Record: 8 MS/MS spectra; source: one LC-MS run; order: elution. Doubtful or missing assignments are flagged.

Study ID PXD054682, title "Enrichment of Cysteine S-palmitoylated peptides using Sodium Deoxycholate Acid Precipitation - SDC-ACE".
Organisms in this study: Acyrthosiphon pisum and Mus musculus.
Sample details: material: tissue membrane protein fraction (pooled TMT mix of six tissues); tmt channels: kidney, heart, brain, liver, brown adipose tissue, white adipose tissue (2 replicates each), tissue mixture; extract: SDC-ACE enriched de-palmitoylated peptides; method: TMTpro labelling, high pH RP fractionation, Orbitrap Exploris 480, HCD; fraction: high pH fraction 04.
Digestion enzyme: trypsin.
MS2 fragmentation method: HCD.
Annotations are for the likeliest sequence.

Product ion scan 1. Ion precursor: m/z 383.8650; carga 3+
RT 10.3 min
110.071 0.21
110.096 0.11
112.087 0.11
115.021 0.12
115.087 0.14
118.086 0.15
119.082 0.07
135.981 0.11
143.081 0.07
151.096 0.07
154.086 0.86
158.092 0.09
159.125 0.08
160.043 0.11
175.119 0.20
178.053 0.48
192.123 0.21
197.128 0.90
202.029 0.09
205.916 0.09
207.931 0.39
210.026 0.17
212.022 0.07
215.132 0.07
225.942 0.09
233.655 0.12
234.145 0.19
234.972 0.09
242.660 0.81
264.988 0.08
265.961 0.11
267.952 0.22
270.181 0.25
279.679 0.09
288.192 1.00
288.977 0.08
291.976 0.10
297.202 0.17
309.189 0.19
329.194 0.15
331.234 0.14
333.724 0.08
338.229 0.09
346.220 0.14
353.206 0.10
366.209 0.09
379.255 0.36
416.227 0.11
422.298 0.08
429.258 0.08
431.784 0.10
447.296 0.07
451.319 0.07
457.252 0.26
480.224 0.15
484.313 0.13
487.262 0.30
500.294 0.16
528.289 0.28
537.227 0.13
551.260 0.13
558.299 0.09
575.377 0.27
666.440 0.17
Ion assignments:
y1 +R: 175.119
y4 +AM[+15.9949]S: 480.224
y5 +A: 551.260
b3 +RTA: 329.194
b4 +Q: 457.252
b5 +A: 528.289
y1-17: 158.092
y4-64: 416.227
y5-64: 487.262
y6-64: 558.299
a4: 429.258
a5: 500.294
immonium R-17: 112.087
Putative IDs:
1) RTAQAAAAM[+15.9949]SR: 0.75

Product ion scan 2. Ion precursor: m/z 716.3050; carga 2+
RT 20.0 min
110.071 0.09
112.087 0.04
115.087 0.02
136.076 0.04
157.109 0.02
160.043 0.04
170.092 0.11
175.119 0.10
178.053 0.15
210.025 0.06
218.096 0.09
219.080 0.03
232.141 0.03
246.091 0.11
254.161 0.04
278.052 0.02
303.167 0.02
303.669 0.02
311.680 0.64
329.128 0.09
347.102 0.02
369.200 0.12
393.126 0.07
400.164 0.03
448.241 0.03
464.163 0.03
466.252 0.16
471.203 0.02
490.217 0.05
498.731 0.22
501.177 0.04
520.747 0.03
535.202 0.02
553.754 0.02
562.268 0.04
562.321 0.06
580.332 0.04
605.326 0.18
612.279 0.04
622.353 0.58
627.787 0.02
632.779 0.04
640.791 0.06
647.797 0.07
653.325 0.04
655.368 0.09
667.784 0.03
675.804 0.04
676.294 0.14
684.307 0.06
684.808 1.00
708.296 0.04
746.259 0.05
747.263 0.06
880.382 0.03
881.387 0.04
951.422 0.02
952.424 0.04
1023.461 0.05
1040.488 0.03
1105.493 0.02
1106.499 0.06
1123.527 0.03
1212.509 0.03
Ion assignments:
y1 +R: 175.119
y2 +G: 232.141
y3 +H: 369.200
y5 +PR: 622.353
b2 +NM: 246.091
b3 +M[+15.9949]: 393.126
b4 +A: 464.163
b5 +A: 535.202
y1-18: 157.109
y5-17: 605.326
y7-17: 880.382
y8-17: 951.422
b3-64: 329.128
b4-64: 400.164
b5-64: 471.203
b7-64: 746.259
a2: 218.096
prec-64^2: 684.307
int(AC[+57.0215]D): 347.102
int(PRHG): 448.241
immonium H: 110.071
immonium R-17: 112.087
Putative IDs:
1) NMM[+15.9949]AAC[+57.0215]DPRHGR: 0.98
PTMs: oxidation on M3 and carbamidomethylation on C6; Formula: C54H90N22O18S3; Cleavages seen: 8 of 11

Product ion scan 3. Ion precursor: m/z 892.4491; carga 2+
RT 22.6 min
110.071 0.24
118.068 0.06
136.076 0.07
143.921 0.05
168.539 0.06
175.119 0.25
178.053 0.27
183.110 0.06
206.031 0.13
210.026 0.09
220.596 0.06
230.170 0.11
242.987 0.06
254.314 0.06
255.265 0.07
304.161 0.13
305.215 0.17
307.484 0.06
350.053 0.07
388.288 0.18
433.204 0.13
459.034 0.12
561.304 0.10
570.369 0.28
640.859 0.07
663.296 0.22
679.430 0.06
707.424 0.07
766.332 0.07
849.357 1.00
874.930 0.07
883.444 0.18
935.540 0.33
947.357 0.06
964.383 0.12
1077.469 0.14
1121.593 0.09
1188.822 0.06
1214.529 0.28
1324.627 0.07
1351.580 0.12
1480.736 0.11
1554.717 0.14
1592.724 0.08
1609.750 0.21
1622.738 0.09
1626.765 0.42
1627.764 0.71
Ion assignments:
y1 +R: 175.119
y2 +E: 304.161
y3 +E: 433.204
y5 +TE: 663.296
y7 +GE: 849.357
y8 +D: 964.383
y9 +L: 1077.469
y10 +H: 1214.529
y11 +H: 1351.580
b2 +[+304.2071]-KH: 570.369
b3 +H: 707.424
b5 +LD: 935.540
b7 +GE: 1121.593
b7^2: 561.304
b10 +TEE: 1480.736
y8-17: 947.357
a3: 679.430
prec-18^2: 883.444
immonium H: 110.071
cleaved tag: 305.215
Putative IDs:
1) [+304.2071]-KHHLDGETEEER: 0.80
2) K[+304.2071]HHLDGETEEER: 0.15
The doubt is over which residue is modified.

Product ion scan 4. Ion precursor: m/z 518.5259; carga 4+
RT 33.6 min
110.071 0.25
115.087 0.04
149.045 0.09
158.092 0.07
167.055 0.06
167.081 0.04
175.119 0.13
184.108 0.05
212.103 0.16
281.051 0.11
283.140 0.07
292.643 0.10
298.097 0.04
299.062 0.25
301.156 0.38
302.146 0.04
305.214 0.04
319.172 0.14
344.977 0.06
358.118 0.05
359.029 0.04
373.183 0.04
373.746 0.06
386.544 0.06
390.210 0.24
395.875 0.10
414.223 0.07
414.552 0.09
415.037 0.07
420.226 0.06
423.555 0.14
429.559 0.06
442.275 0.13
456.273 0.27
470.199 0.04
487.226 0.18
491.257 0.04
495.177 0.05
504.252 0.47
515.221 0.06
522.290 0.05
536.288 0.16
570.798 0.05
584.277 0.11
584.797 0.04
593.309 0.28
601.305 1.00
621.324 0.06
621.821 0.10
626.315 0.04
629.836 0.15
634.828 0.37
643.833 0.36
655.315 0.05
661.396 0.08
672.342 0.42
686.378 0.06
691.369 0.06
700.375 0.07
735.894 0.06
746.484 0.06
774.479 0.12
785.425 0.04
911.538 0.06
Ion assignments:
y1 +R: 175.119
y3 +GS: 319.172
y4 +A: 390.210
y5 +N: 504.252
y6 +P: 601.305
y6^2: 301.156
y7 +A: 672.342
y8 +I: 785.425
b3 +K[+304.2071]NN: 661.396
b4 +I: 774.479
b5 +H: 911.538
b5^2: 456.273
b6^2 +C[+57.0215]: 536.288
b7^2 +N: 593.309
b7^3: 395.875
b8^2 +T: 643.833
b8^3: 429.559
b9^2 +I: 700.375
b10^2 +A: 735.894
y1-17: 158.092
y3-17: 302.146
y4-17: 373.183
y5-17: 487.226
y6-17: 584.277
y6-17^2: 292.643
y7-17: 655.315
b7-17^2: 584.797
b8-18^2: 634.828
b9-18^2: 691.369
a4: 746.484
int(PN-28): 184.108
int(PN): 212.103
int(APN): 283.140
int(HC[+57.0215]): 298.097
immonium H: 110.071
cleaved tag: 305.214
Putative IDs:
1) K[+304.2071]NNIHC[+57.0215]NTIAPNAGSR: 0.75
2) [+304.2071]-KNNIHC[+57.0215]NTIAPNAGSR: 0.25
The doubt is over which residue is modified.

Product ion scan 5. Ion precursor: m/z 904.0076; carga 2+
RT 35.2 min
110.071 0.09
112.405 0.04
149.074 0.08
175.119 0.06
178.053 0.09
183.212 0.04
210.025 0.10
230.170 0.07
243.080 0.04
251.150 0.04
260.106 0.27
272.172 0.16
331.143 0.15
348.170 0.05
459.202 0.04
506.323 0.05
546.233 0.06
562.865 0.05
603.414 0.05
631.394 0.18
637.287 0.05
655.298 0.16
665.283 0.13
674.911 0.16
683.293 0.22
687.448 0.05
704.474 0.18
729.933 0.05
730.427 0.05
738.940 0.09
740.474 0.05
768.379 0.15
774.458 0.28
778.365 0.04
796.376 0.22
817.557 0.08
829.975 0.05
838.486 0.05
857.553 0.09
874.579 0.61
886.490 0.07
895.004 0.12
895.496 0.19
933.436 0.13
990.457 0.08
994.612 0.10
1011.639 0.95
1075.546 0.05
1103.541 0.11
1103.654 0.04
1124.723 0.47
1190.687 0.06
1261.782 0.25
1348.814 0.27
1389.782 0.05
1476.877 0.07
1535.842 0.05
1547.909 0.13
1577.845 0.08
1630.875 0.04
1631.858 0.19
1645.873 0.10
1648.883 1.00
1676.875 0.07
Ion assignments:
y1 +R: 175.119
y2 +P: 272.172
y3 +K[+304.2071]: 704.474
y4 +I: 817.557
y5 +G: 874.579
y6 +H: 1011.639
y6^2: 506.323
y7 +L: 1124.723
y7^2: 562.865
y8 +H: 1261.782
y8^2: 631.394
y9 +S: 1348.814
y9^2: 674.911
y10 +Q: 1476.877
y10^2: 738.940
y11 +A: 1547.909
y11^2: 774.458
y12^2 +Q: 838.486
b2 +MQ: 260.106
b3 +A: 331.143
b4 +Q: 459.202
b5 +S: 546.233
b6 +H: 683.293
b7 +L: 796.376
b8 +H: 933.436
b9 +G: 990.457
b10 +I: 1103.541
b11 +K[+304.2071]: 1535.842
y3-17: 687.448
y5-17: 857.553
y6-17: 994.612
y10-18^2: 729.933
y10-17^2: 730.427
y12-17^2: 829.975
b2-17: 243.080
b6-18: 665.283
b7-18: 778.365
a6: 655.298
a7: 768.379
a10: 1075.546
prec-18^2: 895.004
prec-17^2: 895.496
int(HL): 251.150
int(GIK[+304.2071]): 603.414
int(HGIK[+304.2071]): 740.474
immonium H: 110.071
Putative IDs:
1) MQAQSHLHGIK[+304.2071]PR: 0.99
PTMs: a TMTpro tag on K11; Formula: C72[13C]7H132N24[15N]2O20S; Cleavages seen: 12 of 12

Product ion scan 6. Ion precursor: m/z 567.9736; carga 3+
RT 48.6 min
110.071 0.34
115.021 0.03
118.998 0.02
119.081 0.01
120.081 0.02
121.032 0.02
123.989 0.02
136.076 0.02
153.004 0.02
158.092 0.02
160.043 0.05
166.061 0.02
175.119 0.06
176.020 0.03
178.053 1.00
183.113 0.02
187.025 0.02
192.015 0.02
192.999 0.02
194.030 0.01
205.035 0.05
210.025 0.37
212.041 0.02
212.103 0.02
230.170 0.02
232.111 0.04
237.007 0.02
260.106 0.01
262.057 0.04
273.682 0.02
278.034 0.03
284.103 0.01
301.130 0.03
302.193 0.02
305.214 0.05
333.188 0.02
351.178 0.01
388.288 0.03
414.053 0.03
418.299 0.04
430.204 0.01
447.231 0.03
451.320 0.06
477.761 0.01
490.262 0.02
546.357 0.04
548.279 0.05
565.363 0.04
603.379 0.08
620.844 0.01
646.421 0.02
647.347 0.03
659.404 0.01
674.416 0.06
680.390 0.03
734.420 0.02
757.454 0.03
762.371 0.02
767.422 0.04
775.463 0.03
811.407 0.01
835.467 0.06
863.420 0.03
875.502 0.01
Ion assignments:
y1 +K[+304.2071]: 451.320
y2 +N: 565.363
y3 +N[+0.9840]: 680.390
y4 +S: 767.422
b1 +[+304.2071]-L: 418.299
b2 +Q: 546.357
b3 +G: 603.379
b4 +A: 674.416
b5 +T: 775.463
b5-18: 757.454
a4: 646.421
cleaved tag: 305.214
Putative IDs:
1) [+304.2071]-LQGATC[+57.0215]SN[+0.9840]NK[+304.2071]: 0.80
2) [+304.2071]-LQGATC[+57.0215]SNN[+0.9840]K[+304.2071]: 0.05
The doubt is over which residue is modified.

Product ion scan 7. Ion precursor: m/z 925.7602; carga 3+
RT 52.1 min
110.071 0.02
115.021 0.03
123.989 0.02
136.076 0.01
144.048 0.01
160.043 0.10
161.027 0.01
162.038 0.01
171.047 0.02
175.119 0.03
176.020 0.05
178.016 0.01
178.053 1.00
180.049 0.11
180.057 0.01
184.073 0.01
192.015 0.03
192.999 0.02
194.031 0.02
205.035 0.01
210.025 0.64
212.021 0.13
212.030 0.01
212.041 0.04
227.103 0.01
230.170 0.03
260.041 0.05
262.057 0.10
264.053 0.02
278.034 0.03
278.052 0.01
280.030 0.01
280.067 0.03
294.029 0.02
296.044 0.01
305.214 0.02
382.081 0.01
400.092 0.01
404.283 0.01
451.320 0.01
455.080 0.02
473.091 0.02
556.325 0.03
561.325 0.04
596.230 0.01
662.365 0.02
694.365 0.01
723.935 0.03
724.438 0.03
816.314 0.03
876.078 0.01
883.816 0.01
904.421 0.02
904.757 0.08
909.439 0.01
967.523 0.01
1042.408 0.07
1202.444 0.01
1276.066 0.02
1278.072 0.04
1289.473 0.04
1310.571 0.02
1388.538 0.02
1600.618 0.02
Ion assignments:
y1 +R: 175.119
y4 +TC[+57.0215]C[+57.0215]: 596.230
y6 +GY: 816.314
y8 +PE: 1042.408
y9 +C[+57.0215]: 1202.444
y10 +S: 1289.473
y11 +V: 1388.538
b1 +[+304.2071]-V: 404.283
b4^2 +K[+304.2071]C[+57.0215]D: 556.325
b6^2 +M[+15.9949]E: 694.365
y13-64: 1600.618
prec-64^3: 904.421
immonium Y: 136.076
cleaved tag: 305.214
Putative IDs:
1) [+304.2071]-VK[+304.2071]C[+57.0215]DM[+15.9949]EVSC[+57.0215]PEGYTC[+57.0215]C[+57.0215]R: 0.90
PTMs: a TMTpro tag on the N-terminus, a TMTpro tag on K2, carbamidomethylation on C3, oxidation on M5, carbamidomethylation on C9, carbamidomethylation on C15 and carbamidomethylation on C16; Formula: C100[13C]14H185N27[15N]4O38S5; Cleavages seen: 9 of 16

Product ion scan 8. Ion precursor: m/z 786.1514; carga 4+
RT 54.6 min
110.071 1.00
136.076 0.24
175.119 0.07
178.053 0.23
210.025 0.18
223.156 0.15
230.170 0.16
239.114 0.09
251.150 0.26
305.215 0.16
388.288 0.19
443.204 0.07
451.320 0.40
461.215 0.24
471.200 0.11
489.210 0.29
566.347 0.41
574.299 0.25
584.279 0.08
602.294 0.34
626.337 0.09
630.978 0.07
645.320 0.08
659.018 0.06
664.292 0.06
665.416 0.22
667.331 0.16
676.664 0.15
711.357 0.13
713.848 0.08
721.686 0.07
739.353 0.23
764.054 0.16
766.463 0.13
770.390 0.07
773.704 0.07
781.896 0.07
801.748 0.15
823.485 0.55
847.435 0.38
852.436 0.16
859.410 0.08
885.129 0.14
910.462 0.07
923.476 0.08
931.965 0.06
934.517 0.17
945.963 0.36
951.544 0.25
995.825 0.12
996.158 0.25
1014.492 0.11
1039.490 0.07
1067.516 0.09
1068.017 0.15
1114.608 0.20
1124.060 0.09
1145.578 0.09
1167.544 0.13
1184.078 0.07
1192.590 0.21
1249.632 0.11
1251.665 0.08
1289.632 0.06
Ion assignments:
y1 +K[+304.2071]: 451.320
y2 +D: 566.347
y3 +V: 665.416
y4 +T: 766.463
y5 +G: 823.485
y6 +Q: 951.544
y7 +Y: 1114.608
y8 +H: 1251.665
y8^2: 626.337
y11^3 +C[+57.0215]MK[+304.2071]: 659.018
y14^2 +AED: 1145.578
y14^3: 764.054
y15^3 +L: 801.748
y16^3 +H: 847.435
y17^3 +L: 885.129
b4: 489.210
b5 +L: 602.294
b6 +H: 739.353
b7 +L: 852.436
b8 +A: 923.476
b10 +ED: 1167.544
b10^2: 584.279
b11^2 +C[+57.0215]: 664.292
b13^2 +MK[+304.2071]: 945.963
b13^3: 630.978
b14^2 +H: 1014.492
b14^3: 676.664
b16^3 +YQ: 773.704
b19^3 +GTV: 859.410
y6-17: 934.517
b4-18: 471.200
a4: 461.215
a5: 574.299
a6: 711.357
prec-17^4: 781.896
int(HL-28): 223.156
int(TH): 239.114
int(HL): 251.150
immonium H: 110.071
immonium Y: 136.076
cleaved tag: 305.215
Putative IDs:
1) YSTHLHLAEDC[+57.0215]MK[+304.2071]HYQGTVDK[+304.2071]: 0.99
PTMs: carbamidomethylation on C11, a TMTpro tag on K13 and a TMTpro tag on K21; Formula: C125[13C]14H215N33[15N]4O41S2; Cleavages seen: 15 of 20